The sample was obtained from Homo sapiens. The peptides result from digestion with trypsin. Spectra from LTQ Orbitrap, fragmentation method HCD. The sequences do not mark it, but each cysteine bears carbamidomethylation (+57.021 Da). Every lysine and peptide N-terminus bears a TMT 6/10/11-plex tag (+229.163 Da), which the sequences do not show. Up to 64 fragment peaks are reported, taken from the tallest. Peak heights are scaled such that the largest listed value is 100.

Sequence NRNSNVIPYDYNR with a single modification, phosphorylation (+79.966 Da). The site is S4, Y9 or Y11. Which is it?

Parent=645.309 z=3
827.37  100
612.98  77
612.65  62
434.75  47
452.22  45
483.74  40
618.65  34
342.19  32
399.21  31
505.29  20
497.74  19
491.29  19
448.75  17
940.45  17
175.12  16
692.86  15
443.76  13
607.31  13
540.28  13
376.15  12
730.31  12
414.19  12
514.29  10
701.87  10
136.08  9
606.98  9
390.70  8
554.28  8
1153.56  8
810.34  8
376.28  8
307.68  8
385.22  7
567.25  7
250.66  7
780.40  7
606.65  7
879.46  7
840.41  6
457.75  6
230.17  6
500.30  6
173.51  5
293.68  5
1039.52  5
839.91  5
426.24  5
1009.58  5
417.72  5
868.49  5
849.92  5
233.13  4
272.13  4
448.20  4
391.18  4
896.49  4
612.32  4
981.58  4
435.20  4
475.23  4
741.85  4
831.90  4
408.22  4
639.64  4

S4 bears the modification, and the peptide is NRNS[Phospho]NVIPYDYNR. What is seen for b6++ at 497.74, y6 at 827.37 and y7 at 940.45 fits S4 and does not fit Y9. The site that agrees with y3 at 452.22, b6++ at 497.74 and y6 at 827.37 is S4 and not Y11.

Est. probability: 99%
Ion assignments: 175.12 y1, 452.22 y3, 567.25 y4, 730.31 y5, 827.37 y6, 414.19 y6++, 940.45 y7, 1039.52 y8, 1153.56 y9, 250.66 b2++, 307.68 b3++, 391.18 b4++, 448.20 b5++, 497.74 b6++, 554.28 b7++, 741.85 b10++, 272.13 y2-NH3, 435.20 y3-NH3, 810.34 y6-NH3, 342.19 b4-H3PO4++, 399.21 b5-H3PO4++, 896.49 b6-H3PO4, 448.75 b6-H3PO4++, 1009.58 b7-H3PO4, 505.29 b7-H3PO4++, 692.86 b10-H3PO4++, 612.65 p-H3PO4+++, 639.64 p-NH3+++, 376.15 internal-PYD, 136.08 Imm-Y, 230.17 cleaved tag, 612.98 p-H3PO4+++ iso1